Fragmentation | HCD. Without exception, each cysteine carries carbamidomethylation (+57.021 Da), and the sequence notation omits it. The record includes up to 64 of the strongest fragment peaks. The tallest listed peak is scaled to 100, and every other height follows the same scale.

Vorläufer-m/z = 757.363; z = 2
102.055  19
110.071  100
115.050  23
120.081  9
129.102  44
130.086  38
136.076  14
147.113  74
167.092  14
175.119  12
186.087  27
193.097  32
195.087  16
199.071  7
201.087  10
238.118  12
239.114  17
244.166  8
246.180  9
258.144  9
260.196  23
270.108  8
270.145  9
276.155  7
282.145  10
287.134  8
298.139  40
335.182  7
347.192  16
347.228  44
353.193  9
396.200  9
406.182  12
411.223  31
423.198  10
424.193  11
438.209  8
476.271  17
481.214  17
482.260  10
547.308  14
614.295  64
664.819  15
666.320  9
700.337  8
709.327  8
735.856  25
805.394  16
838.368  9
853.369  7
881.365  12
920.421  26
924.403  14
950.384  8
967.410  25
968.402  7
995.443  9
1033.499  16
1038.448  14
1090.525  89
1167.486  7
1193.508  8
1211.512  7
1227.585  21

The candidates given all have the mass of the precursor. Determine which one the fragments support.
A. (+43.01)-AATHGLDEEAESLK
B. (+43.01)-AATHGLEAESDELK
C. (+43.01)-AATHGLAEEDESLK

A, that is, (+43.01)-AATHGLDEEAESLK. For the b and y ions, the match counts are 23 for A, 15 for B and 18 for C.

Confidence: 99%
Peaks accounted for: 147.113 (y1 +K), 260.196 (y2 +L), 347.228 (y3 +S), 476.271 (y4 +E), 547.308 (y5 +A), 805.394 (y7 +EE), 920.421 (y8 +D), 1033.499 (y9 +L), 1090.525 (y10 +G), 1227.585 (y11 +H), 614.295 (y11(2+)), 664.819 (y12(2+) +T), 700.337 (y13(2+) +A), 115.050 (b1 +(+43.01)-A), 186.087 (b2 +A), 287.134 (b3 +T), 424.193 (b4 +H), 481.214 (b5 +G), 709.327 (b7 +LD), 838.368 (b8 +E), 967.410 (b9 +E), 1038.448 (b10 +A), 1167.486 (b11 +E), 129.102 (y1-18), 130.086 (y1-17), 406.182 (b4-18), 396.200 (a4), 167.092 (int HG-28), 195.087 (int HG), 201.087 (int EA), 239.114 (int TH), 423.198 (int HGLD), 102.055 (immonium E), 110.071 (immonium H)